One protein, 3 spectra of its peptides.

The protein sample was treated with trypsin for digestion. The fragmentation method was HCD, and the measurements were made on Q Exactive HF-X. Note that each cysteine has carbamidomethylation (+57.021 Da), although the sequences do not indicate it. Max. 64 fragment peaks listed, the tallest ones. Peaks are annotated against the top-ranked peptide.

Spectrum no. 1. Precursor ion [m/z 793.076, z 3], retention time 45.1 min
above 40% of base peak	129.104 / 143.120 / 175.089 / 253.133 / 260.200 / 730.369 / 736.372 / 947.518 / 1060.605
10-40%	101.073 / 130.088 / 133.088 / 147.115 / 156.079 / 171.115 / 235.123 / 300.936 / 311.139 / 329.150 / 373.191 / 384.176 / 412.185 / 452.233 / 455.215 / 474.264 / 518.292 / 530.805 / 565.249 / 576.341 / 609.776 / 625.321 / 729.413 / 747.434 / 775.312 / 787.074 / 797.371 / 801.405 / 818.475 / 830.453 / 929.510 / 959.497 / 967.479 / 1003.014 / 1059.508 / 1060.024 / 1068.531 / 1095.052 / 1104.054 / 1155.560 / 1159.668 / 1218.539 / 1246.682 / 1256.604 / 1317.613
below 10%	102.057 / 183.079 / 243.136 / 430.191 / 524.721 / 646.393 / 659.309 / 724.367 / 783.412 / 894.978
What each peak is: y1 +K 147.115, y2 +I 260.200, y4 +EE 518.292, y5 +K 646.393, y6 +T 747.434, y7 +A 818.475, y8 +E 947.518, y8++ 474.264, y9 +I 1060.605, y9++ 530.805, y10 +V 1159.668, y14++ 830.453, y15++ +E 894.978, y16++ +E 959.497, y17++ +S 1003.014, y18++ +W[Oxidation] 1104.054, y18+++ 736.372, b2 +GI 171.115, b3 +W[Oxidation] 373.191, b10 1218.539, b10++ 609.776, b11 +V 1317.613, b11++ 659.309, b18++ 1059.508, y1-H2O 129.104, y1-NH3 130.088, y8-H2O 929.510, y18-H2O++ 1095.052, a2 143.120, precursor-H2O+++ 787.074, internal IE 243.136, immonium E 102.057
Candidate peptides:
1) GIW[Oxidation]SEEKENEVIEATKEEIK (confidence 90%)

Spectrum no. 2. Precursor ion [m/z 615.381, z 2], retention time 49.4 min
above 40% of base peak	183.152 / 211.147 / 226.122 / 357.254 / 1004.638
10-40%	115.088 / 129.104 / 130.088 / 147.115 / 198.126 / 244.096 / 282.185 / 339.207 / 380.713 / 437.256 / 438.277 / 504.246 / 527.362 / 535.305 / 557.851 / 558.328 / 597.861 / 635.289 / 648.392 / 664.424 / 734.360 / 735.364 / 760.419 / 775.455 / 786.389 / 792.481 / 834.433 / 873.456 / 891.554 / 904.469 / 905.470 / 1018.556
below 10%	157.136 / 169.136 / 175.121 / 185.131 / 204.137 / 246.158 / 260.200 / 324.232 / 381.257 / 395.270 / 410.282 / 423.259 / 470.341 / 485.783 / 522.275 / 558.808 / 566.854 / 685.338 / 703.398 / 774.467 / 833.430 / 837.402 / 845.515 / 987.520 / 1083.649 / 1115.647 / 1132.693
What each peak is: y1 +K 147.115, y2 +L 260.200, y3 +P 357.254, y4 +L 470.341, y5 +G 527.362, y6 +H 664.424, y7 +Q 792.481, y8 +V 891.554, y9 +L 1004.638, y10 +Q 1132.693, y10++ 566.854, b2 +PQ 226.122, b3 +L 339.207, b4 +V 438.277, b6 +QH 703.398, b7 +G 760.419, b7++ 380.713, b8++ +L 437.256, b9++ +P 485.783, b10 +L 1083.649, y1-H2O 129.104, y1-NH3 130.088, y7-NH3 775.455, a2 198.126, a4 410.282, internal LP-CO 183.152, internal LP 211.147, internal LPL 324.232, internal GLPL 381.257
Candidate peptides:
1) PQLVQHGLPLK (confidence 99%)

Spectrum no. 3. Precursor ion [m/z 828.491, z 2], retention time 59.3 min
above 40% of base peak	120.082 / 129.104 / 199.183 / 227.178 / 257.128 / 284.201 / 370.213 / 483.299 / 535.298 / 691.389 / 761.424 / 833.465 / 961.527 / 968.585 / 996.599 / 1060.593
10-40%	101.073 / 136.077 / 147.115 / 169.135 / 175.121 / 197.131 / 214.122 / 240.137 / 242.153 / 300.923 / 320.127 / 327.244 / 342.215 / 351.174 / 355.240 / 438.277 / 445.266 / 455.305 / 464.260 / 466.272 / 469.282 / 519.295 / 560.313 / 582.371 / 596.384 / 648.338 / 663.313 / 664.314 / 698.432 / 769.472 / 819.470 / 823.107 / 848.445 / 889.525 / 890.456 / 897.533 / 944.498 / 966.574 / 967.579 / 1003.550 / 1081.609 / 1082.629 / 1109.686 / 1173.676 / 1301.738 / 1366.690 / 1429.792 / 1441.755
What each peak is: y1 +K 147.115, y3 +GM[Oxidation] 351.174, y4 +L 464.260, y5 +A 535.298, y7 +GV 691.389, y9 +AA 833.465, y10 +Q 961.527, y11 +V 1060.593, y12 +I 1173.676, y13 +Q 1301.738, y15 +GA 1429.792, b2 +II 227.178, b3 +G 284.201, b4 +A 355.240, b5 +Q 483.299, b6 +I 596.384, y1-H2O 129.104, y8-CH4SO 698.432, y10-NH3 944.498, y11-CH4SO 996.599, y12-CH4SO 1109.686, b5-NH3 466.272, a2 199.183, a4 327.244, a5 455.305, internal QI 242.153, internal GAQ 257.128, internal IGAQ 370.213, internal QIVQ 469.282, immonium Q 101.073
Candidate peptides:
1) IIGAQIVQAAGVALGM[Oxidation]K (confidence 99%)

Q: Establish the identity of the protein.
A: Pyruvate dehydrogenase E1 component subunit alpha (pdhA, A0AAW9K911, Carnobacterium maltaromaticum).

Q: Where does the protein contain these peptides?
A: PQLVQHGLPLK (108-118), IIGAQIVQAAGVALGMK (145-161), GIWSEEKENEVIEATKEEIK (309-328).

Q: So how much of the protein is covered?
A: They cover 13% of the protein, 48 of its 370 residues.